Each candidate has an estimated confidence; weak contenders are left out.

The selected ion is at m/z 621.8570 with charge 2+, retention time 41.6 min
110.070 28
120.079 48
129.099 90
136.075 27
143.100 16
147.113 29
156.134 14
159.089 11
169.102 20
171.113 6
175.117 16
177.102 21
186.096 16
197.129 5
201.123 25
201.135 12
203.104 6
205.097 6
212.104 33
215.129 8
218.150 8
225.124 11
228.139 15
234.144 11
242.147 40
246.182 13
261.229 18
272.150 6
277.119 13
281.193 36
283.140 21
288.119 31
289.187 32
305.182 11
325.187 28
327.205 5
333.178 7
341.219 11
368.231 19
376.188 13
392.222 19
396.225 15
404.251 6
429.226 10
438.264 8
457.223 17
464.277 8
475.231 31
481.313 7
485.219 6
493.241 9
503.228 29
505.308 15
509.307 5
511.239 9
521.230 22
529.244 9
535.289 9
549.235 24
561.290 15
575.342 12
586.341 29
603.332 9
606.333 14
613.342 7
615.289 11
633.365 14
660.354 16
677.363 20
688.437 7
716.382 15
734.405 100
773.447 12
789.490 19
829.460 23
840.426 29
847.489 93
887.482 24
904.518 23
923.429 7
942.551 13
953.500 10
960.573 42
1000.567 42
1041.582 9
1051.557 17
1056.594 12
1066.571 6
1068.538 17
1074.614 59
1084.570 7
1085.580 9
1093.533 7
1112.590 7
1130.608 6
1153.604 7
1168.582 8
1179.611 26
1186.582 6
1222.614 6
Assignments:
y1	147.113
b3	283.140
y3	305.182
internal PNL	325.187
internal NLL	341.219
a4	368.231
b4	396.225
a5	481.313
b5	509.307
y11^2+	586.341
precursor-NH3^2+	613.342
y6	633.365
y7	734.405
y8	847.489
y9-H2O	942.551
y9	960.573
y10-H2O	1056.594
y10	1074.614
Candidate: APNLLTQLSGTK
Confidence: near certain
Formula: C54H95N15O18 | Error: +1.2 ppm | Share of listed intensity explained: 28% | Bond coverage: 8 of 11 | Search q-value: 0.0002
Another precursor seems to contribute: LQINLVVEDAK, 2+, precursor 621.36. Ions: y2 218.150, y3 333.178, y5 561.290, y6 660.354, y8 887.482, y9 1000.567

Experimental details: Protein digestion was performed with trypsin.